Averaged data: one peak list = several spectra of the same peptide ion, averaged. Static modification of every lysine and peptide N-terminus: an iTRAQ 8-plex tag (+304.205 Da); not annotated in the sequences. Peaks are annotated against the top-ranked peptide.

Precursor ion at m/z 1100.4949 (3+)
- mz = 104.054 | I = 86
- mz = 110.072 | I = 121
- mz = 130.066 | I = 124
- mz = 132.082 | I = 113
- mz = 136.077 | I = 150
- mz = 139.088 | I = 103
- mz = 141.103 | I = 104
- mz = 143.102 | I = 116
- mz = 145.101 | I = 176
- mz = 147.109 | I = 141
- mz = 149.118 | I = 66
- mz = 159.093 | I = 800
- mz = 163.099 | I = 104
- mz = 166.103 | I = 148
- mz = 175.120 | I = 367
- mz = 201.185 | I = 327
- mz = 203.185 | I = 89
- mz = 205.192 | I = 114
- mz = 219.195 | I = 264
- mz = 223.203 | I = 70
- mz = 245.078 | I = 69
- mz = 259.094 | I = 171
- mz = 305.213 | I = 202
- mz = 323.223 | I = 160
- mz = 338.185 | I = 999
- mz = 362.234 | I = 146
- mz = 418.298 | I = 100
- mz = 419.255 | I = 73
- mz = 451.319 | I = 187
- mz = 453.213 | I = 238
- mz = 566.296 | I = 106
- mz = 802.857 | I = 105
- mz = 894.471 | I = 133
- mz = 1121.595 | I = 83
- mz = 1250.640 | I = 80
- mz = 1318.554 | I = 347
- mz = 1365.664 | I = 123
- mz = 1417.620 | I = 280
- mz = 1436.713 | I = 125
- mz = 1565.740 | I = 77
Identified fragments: 175.120 [y1]; 338.185 [y2]; 453.213 [y3]; 566.296 [y4]; 894.471 [y7]; 1121.595 [y9]; 1250.640 [y10]; 1365.664 [y11]; 1436.713 [y12]; 1565.740 [y13]; 362.234 [b1]; 419.255 [b2]; 1318.554 [b13]; 1417.620 [b14]; 245.078 [int. DE]; 104.054 [imm. M]; 136.077 [imm. Y]; 159.093 [imm. W]; 305.213 [cleaved tag]
Peptide matches: {"GGPDGGDGGDGGDVWMEADENLNTLIDYR": 0.99}
Monoisotopic mass: 3298.4627 Da
Explained intensity: 61%
Order taken from the database: P3-D13, W15-M16, N21-L22, N23-L25

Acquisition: Sample species: Escherichia coli. Fragmentation | HCD.